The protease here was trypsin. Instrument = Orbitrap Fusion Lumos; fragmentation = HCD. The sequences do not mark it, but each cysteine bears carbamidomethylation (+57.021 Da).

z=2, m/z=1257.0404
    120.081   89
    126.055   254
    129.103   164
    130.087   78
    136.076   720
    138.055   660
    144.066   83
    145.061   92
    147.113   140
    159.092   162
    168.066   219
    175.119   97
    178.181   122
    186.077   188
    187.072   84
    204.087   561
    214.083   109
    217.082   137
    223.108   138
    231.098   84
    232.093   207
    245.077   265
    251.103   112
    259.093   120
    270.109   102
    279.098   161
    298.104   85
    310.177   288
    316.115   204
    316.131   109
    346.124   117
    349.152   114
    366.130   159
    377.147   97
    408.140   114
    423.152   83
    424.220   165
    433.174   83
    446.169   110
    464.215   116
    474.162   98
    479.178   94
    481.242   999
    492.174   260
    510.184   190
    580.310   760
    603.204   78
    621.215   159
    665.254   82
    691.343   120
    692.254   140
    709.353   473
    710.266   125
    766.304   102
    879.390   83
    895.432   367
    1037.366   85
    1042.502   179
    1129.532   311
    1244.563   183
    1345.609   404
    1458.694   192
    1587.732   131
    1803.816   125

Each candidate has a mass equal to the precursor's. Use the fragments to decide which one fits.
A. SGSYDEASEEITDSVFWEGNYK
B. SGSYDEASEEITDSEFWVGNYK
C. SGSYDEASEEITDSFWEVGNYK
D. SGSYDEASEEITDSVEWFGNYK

Best fit: C
Count of matched b and y ions: 15 for A, 16 for B, 18 for C and 15 for D.

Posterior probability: 99%
Fragment ions: 120.081 = imm. F; 129.103 = y1-H2O; 130.087 = y1-NH3; 136.076 = imm. Y; 145.061 = b2; 147.113 = y1; 159.092 = imm. W; 214.083 = b3-H2O; 217.082 = internal SE; 223.108 = internal SY-CO; 231.098 = internal EE-CO; 232.093 = b3; 245.077 = internal DE; 251.103 = internal SY; 259.093 = internal EE; 279.098 = internal YD; 298.104 = internal DEA-H2O; 310.177 = y2; 316.115 = internal DEA; 316.131 = internal WE; 346.124 = internal SEE; 366.130 = internal SYD; 377.147 = b4-H2O; 408.140 = internal YDE; 423.152 = internal GSYD; 424.220 = y3; 464.215 = y4-NH3; 479.178 = internal YDEA; 481.242 = y4; 492.174 = b5-H2O; 510.184 = b5; 580.310 = y5; 621.215 = b6-H2O; 691.343 = y6-H2O; 692.254 = b7-H2O; 709.353 = y6; 710.266 = b7; 895.432 = y7; 1037.366 = b10-H2O; 1042.502 = y8; 1129.532 = y9; 1244.563 = y10; 1345.609 = y11; 1458.694 = y12; 1587.732 = y13; 1803.816 = y15